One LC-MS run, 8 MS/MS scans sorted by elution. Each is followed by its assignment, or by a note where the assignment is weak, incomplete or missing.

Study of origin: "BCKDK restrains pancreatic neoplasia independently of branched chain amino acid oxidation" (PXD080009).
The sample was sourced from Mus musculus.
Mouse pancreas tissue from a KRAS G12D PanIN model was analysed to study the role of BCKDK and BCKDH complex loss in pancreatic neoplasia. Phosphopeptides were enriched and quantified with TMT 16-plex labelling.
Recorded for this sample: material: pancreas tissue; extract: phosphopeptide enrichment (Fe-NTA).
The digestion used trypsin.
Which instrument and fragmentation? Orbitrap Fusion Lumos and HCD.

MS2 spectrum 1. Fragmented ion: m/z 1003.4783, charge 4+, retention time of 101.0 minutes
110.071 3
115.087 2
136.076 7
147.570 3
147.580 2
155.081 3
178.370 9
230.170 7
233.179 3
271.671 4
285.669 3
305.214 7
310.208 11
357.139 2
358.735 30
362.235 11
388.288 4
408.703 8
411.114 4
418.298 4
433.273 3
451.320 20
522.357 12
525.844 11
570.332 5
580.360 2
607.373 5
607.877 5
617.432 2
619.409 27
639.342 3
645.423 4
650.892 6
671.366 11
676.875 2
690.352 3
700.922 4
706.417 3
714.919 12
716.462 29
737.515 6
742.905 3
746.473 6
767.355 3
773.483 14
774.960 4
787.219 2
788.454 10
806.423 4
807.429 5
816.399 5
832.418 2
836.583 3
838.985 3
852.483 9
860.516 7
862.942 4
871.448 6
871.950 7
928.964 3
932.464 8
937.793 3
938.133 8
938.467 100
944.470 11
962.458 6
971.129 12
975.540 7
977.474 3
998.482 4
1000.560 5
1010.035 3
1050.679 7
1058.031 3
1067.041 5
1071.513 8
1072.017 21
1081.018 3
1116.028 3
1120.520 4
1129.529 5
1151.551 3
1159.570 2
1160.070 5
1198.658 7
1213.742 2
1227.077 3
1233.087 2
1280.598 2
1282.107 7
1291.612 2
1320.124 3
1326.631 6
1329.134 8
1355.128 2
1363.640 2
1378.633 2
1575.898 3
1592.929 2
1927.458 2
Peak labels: imm. Y = 136.076, cleaved tag = 305.214, y3++ = 310.208, DSGP internal = 357.139, y4++ = 358.735, y1+ = 451.320, y2+ = 522.357, b4++ = 525.844, b5++ = 607.373, b5++ 13C = 607.877, y3+ = 619.409, b6++ = 650.892, b7++ = 714.919, y4+ = 716.462, b1+ = 737.515, y5+ = 773.483, b8++ = 788.454, b2+ = 836.583, b9++ = 852.483, y6+ = 860.516, y7+ = 975.540, b4+ = 1050.679, b15-H3PO4++ = 1159.570, b15-H3PO4++ 13C = 1160.070, b5+ = 1213.742, b8+ = 1575.898
Call: [TMTpro]-K[TMTpro]VVDYSQFQES[Phospho]DDADEDYGRDSGPPAK[TMTpro] - 80%; or [TMTpro]-K[TMTpro]VVDYSQFQESDDADEDY[Phospho]GRDSGPPAK[TMTpro] - 15%
The doubt is over which residue is modified.

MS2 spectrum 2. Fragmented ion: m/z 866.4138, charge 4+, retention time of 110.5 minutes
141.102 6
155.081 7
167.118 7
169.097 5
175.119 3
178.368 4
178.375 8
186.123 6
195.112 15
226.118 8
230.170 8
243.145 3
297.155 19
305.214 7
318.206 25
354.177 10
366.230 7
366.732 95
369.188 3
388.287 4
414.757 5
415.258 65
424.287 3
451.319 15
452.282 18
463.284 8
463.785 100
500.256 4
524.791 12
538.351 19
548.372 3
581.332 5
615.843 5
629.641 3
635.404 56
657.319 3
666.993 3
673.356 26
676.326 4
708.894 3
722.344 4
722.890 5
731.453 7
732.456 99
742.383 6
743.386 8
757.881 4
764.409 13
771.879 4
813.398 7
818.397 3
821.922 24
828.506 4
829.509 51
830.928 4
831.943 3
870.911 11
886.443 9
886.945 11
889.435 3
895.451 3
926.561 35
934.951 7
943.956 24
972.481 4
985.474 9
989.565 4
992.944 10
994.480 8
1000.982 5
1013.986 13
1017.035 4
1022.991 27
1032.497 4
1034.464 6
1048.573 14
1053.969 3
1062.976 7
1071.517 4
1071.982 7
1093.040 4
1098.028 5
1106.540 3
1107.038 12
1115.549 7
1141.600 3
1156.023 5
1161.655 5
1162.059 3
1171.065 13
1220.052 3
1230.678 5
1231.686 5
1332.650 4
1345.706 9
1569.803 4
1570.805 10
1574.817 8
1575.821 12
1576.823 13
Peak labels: PA-CO internal = 141.102, GP internal = 155.081, PP-CO internal = 167.118, PA internal = 169.097, PP internal = 195.112, QP internal = 226.118, PAQ internal = 297.155, cleaved tag = 305.214, y3++ = 318.206, GPAQ internal = 354.177, y4++ = 366.732, y5++ = 415.258, a1+ = 424.287, y1+ = 451.319, b1+ = 452.282, y6++ = 463.785, b6++ = 524.791, y2+ = 538.351, b7++ = 581.332, b8-H3PO4++ = 615.843, y3+ = 635.404, b9-H3PO4++ = 673.356, b9++ = 722.344, b10-H3PO4++ = 722.890, y4+ = 732.456, b10++ = 771.879, b11-H3PO4++ = 813.398, y5+ = 829.509, b12-H3PO4++ = 870.911, y6+ = 926.561, b14-H3PO4++ = 992.944, b6+ = 1048.573, b16-H3PO4++ = 1071.982, b18-H3PO4++ = 1156.023, b7+ = 1161.655, b19-H3PO4++ = 1220.052, b8-H3PO4+ = 1230.678, b8-H3PO4+ 13C = 1231.686, b9-H3PO4+ = 1345.706
Call: [TMTpro]-FPVREDLS[Phospho]DVT[Phospho]DEDTGPAQPPPPSK[TMTpro] - 90%; or [TMTpro]-FPVREDLS[Phospho]DVTDEDT[Phospho]GPAQPPPPSK[TMTpro] - 5%
The doubt is over which residue is modified.
Intensity explained: 66%
Backbone bonds with an ion: 11 of 24
Stretches of unproven order: P2-D6, S8-D9, T11-Q19

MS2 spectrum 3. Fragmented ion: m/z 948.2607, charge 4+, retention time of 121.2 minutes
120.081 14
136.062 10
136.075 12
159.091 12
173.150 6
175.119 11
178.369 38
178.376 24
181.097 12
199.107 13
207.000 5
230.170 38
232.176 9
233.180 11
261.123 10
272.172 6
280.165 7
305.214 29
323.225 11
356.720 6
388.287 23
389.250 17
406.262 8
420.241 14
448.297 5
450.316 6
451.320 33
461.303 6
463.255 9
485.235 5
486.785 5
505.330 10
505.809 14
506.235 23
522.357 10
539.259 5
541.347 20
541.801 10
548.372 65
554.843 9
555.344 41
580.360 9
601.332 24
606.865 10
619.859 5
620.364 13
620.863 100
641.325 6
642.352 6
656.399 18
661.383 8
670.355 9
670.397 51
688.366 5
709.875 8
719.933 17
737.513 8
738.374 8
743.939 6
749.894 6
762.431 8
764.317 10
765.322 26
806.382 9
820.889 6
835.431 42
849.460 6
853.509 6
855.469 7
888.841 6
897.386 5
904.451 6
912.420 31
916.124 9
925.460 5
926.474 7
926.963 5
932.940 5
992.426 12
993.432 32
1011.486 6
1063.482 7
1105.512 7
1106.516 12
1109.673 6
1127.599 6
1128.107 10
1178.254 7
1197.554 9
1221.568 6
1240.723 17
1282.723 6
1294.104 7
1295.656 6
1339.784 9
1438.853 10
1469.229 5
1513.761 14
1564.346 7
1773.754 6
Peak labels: imm. F = 120.081, cleaved tag = 305.214, y1+ = 451.320, b4++ = 505.809, y2+ = 548.372, b5++ = 555.344, b6++ = 620.863, b7++ = 670.397, b8++ = 719.933, b1+ = 737.513, y7++ = 743.939, EEAK[TMTpro] internal = 762.431, y4+ = 855.469, b5+ = 1109.673, y14-H3PO4++ = 1127.599, y14-H3PO4++ 13C = 1128.107, b6+ = 1240.723, b7+ = 1339.784, b8+ = 1438.853
Call: [TMTpro]-K[TMTpro]GESVMVVPTLS[Phospho]EEEAK[TMTpro]QC[Carbamidomethyl]FPK[TMTpro] - 55%; or [TMTpro]-K[TMTpro]GESVMVVPT[Phospho]LSEEEAK[TMTpro]QC[Carbamidomethyl]FPK[TMTpro] - 35%
The doubt is over which residue is modified.

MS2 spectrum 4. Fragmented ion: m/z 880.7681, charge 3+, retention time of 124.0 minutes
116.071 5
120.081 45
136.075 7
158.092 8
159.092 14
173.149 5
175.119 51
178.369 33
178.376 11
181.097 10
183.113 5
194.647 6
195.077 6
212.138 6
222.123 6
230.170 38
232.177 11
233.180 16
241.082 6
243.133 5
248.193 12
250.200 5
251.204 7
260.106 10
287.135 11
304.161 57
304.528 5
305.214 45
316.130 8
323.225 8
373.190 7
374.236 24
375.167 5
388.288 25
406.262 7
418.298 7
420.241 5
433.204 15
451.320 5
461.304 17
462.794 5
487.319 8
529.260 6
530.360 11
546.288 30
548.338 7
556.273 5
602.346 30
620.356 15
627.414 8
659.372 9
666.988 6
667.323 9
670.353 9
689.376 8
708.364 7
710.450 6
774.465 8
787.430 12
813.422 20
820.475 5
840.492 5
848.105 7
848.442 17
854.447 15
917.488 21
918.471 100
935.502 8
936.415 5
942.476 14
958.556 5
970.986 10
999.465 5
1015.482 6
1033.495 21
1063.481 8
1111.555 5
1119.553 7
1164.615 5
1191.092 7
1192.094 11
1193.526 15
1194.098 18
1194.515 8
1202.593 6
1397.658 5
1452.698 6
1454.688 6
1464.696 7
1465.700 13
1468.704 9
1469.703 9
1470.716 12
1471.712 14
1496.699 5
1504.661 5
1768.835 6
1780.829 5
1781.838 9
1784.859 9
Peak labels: y1-NH3+ = 158.092, y1+ = 175.119, y2-NH3+ = 287.135, y2+ = 304.161, cleaved tag = 305.214, MQI internal = 373.190, y3+ = 433.204, b2-H3PO4+ = 487.319, y4-NH3+ = 529.260, y4+ = 546.288, b3-H3PO4+ = 602.346, y5+ = 659.372, b4-H3PO4+ = 689.376, DK[TMTpro]C[Carbamidomethyl] internal = 708.364, y6+ = 787.430, y10++ = 813.422, precursor-H3PO4+++ = 848.105, precursor-H3PO4+++ 13C = 848.442, b6-H3PO4+ = 917.488, y7+ = 918.471, b11-H3PO4++ = 942.476, y13++ = 970.986, y8+ = 1033.495, y9+ = 1193.526
Call: [TMTpro]-S[Phospho]LDSLDK[TMTpro]C[Carbamidomethyl]DMQILEER - 85%; or [TMTpro]-SLDS[Phospho]LDK[TMTpro]C[Carbamidomethyl]DMQILEER - 15%
The doubt is over which residue is modified.
Intensity explained: 42%
Backbone bonds with an ion: 11 of 15
Stretches of unproven order: S1-D3, S4-D6

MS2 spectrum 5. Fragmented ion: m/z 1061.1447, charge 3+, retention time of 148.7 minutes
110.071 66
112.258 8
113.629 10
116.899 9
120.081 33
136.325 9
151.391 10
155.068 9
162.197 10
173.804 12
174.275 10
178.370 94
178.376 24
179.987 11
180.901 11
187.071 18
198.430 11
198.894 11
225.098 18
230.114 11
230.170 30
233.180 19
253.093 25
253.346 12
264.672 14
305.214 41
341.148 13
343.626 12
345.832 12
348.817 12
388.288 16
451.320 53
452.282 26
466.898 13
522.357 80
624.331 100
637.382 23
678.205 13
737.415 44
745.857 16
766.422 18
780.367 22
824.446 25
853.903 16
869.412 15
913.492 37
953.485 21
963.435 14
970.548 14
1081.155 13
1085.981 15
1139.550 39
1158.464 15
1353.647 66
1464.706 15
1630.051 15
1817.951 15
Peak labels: imm. H = 110.071, imm. F = 120.081, EG internal = 187.071, DH-CO internal = 225.098, DH internal = 253.093, cleaved tag = 305.214, y1+ = 451.320, b1+ = 452.282, y2+ = 522.357, b3+ = 624.331, y3+ = 637.382, b4+ = 737.415, b11++ = 745.857, y4+ = 766.422, b12-H3PO4++ = 780.367, b5+ = 824.446, b13-H3PO4++ = 853.903, y5+ = 913.492, b6+ = 953.485, b17-H3PO4++ = 1085.981, b8+ = 1139.550, b10+ = 1353.647
Call: [TMTpro]-FGDISEGEVDHS[Phospho]FFDSDFEDAK[TMTpro] - 95%
Intensity explained: 60%
Backbone bonds with an ion: 13 of 21
Stretches of unproven order: G2-D3, G7-E8, V9-D10, S12-D17

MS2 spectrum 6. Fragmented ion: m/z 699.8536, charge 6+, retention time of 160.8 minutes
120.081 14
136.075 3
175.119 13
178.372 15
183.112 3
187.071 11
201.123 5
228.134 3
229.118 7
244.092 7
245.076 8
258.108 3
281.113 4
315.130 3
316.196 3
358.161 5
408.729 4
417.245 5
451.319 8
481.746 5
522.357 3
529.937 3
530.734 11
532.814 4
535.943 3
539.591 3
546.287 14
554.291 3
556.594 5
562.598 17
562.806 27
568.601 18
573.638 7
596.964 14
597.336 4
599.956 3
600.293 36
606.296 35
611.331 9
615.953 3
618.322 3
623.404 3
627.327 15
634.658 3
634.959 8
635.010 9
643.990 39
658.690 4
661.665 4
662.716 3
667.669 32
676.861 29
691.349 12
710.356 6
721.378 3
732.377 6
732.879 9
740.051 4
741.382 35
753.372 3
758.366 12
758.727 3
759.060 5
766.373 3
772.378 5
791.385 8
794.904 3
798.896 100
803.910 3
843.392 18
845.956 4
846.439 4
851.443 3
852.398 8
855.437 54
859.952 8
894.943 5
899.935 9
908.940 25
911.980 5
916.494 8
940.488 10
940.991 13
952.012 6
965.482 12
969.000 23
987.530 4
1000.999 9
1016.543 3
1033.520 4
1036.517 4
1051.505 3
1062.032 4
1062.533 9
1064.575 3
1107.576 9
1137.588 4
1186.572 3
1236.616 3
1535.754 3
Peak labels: y1+ = 175.119, SL-H2O internal = 183.112, DA internal = 187.071, SL internal = 201.123, GGL internal = 228.134, DL internal = 229.118, GEG internal = 244.092, ED internal = 245.076, AGE internal = 258.108, AGEG internal = 315.130, b3-H3PO4++ = 316.196, EDL internal = 358.161, y3+ = 417.245, b6-H3PO4++ = 481.746, b6++ = 530.734, b11+++ = 539.591, y4+ = 546.287, y9-NH3++ = 554.291, y9++ = 562.806, b12+++ = 568.601, b13+++ = 606.296, y10-H2O++ = 618.322, y10++ = 627.327, b14+++ = 643.990, b15+++ = 667.669, y11++ = 676.861, b16+++ = 691.349, b17+++ = 710.356, y12-H2O++ = 732.377, y12-H2O++ 13C = 732.879, y12++ = 741.382, b18+++ = 753.372, y6+ = 758.366, b19+++ = 772.378, b20+++ = 791.385, y13++ = 798.896, b12-H2O++ = 843.392, y14-H2O++ = 846.439, b12++ = 852.398, y14++ = 855.437, b13-H3PO4++ = 859.952, b13-H2O++ = 899.935, b13++ = 908.940, y15++ = 911.980, b14-H3PO4++ = 916.494, y16++ = 940.488, y16++ 13C = 940.991, b15-H3PO4++ = 952.012, b14++ = 965.482, y17++ = 969.000, b16-H3PO4++ = 987.530, b15++ = 1000.999, y18++ = 1033.520, b16++ = 1036.517, y19++ = 1062.032, y19++ 13C = 1062.533, y9-NH3+ = 1107.576, b20-H3PO4++ = 1137.588, b20++ = 1186.572, y10-NH3+ = 1236.616, b26++ = 1535.754
Call: [TMTpro]-RTS[Phospho]SEDLRDATSLLAAGEGGLLDEVEPLRPDELER - 55%; or [TMTpro]-RT[Phospho]SSEDLRDATSLLAAGEGGLLDEVEPLRPDELER - 25%; or [TMTpro]-RTSS[Phospho]EDLRDATSLLAAGEGGLLDEVEPLRPDELER - 15%
The doubt is over which residue is modified.

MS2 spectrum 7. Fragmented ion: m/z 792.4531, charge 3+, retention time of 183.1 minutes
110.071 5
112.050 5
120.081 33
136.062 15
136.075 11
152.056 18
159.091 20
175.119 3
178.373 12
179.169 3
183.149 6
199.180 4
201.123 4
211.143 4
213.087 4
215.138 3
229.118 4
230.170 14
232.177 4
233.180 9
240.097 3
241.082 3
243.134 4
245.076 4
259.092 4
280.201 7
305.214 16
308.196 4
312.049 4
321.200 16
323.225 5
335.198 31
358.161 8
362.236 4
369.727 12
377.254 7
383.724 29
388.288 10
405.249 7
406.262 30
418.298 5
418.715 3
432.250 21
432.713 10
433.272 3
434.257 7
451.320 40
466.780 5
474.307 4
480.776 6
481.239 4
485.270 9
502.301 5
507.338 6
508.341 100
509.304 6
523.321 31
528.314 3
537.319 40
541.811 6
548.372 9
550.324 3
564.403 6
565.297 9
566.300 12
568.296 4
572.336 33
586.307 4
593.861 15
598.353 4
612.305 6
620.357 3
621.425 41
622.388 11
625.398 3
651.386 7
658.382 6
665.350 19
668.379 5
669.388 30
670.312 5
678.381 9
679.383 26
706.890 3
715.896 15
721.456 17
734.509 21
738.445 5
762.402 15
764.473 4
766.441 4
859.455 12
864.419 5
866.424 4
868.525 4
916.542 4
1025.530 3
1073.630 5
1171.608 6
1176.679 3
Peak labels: cleaved tag = 305.214, PPI internal = 308.196, LED internal = 358.161, PPPI internal = 405.249, b1+ = 406.262, y1+ = 451.320, PPPPI internal = 502.301, y2+ = 508.341, PPILE internal = 550.324, PILED internal = 568.296, b3-H3PO4+ = 572.336, y3+ = 621.425, PPILED internal = 665.350, b4-H3PO4+ = 669.388, b3+ = 670.312, y4+ = 734.509, b5-H3PO4+ = 766.441, b5+ = 864.419, b8-H3PO4+ = 1073.630, b8+ = 1171.608
Call: [TMTpro]-TPS[Phospho]PPPPILEDIILGK[TMTpro] - 98%
Intensity explained: 35%
Backbone bonds with an ion: 8 of 15
Stretches of unproven order: P2-S3, P6-I8, L9-I12

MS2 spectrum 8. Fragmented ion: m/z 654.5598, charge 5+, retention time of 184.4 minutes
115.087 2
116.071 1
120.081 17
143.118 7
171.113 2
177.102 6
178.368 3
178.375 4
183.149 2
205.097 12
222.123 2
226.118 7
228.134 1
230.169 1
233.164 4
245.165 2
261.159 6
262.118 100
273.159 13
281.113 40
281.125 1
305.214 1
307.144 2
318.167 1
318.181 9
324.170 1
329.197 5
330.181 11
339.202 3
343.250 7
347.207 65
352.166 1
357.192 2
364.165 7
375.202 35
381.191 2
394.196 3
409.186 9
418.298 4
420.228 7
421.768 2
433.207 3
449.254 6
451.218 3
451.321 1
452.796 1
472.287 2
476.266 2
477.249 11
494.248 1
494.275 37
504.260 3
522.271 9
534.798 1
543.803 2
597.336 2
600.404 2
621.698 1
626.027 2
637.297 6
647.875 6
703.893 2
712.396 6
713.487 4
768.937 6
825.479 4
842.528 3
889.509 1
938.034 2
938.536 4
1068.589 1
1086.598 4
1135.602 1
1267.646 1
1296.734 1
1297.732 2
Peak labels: imm. F = 120.081, y4-NH3++ = 228.134, cleaved tag = 305.214, b1+ = 418.298, y5++ = 452.796, y4+ = 472.287, b3-H3PO4+ = 600.404, y9++ = 647.875, y10++ = 712.396, b4-H3PO4+ = 713.487, y11++ = 768.937, y12++ = 825.479, b5-H3PO4+ = 842.528, y13++ = 889.509, y14++ = 938.034, y14++ 13C = 938.536, b7-H3PO4+ = 1086.598, b9-H3PO4+ = 1296.734, b9-H3PO4+ 13C = 1297.732
Call: [TMTpro]-IIS[Phospho]IEEDPLPQLLEGGFEK[TMTpro]PLSR - 90%
Intensity explained: 13%
Backbone bonds with an ion: 9 of 22
Stretches of unproven order: I2-L9, G15-E18, P20-R23